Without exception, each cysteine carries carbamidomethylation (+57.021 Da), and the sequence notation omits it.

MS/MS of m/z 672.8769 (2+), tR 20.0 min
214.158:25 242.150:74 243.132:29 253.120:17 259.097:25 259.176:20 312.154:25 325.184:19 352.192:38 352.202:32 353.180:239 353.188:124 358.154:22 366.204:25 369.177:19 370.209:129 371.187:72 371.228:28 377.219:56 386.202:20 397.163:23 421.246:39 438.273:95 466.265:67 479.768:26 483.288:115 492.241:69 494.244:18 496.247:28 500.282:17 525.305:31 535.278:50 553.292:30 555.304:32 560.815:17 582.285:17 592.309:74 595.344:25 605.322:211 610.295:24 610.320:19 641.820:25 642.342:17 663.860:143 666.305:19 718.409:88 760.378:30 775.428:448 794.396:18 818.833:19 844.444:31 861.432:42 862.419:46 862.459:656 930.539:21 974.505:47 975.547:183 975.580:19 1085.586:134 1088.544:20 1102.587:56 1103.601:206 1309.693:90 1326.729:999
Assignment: QLQLSGILDTTR
Posterior probability: 0.99
Mods: none; Theoretical neutral mass: 1343.7409 Da; Share of listed intensity explained: 53%; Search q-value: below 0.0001; Species: Akkermansia muciniphila
Identified fragments:
- y3, 377.219
- y4, 492.241
- y5, 605.322
- y6, 718.409
- y7, 775.428
- y8, 862.459
- y9, 975.547
- y10, 1103.601
- b2, 242.150
- b3, 370.209
- b4, 483.288
- y8-H2O, 844.444
- y9-NH3++, 479.768
- y10-H2O, 1085.586
- b3-H2O, 352.202
- b3-NH3, 353.180
- b4-NH3, 466.265
- b5-NH3, 553.292
- b6-NH3, 610.320
- a2, 214.158
- int(LSGI), 371.228
- int(QLSG), 386.202

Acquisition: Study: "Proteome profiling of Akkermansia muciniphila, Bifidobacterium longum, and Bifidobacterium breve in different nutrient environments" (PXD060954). The sample originates from Akkermansia muciniphila ATCC BAA-835. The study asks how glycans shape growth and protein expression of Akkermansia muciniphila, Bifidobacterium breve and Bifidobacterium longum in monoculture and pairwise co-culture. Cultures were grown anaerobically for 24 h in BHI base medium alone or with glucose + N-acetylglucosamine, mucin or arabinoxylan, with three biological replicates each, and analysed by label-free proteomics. Sample conditions: strain: ATCC BAA-835; treatment: monoculture; medium: BHI base medium; material: cell pellet; time: 24 h. Digestion: trypsin. Data were collected on timsTOF Pro.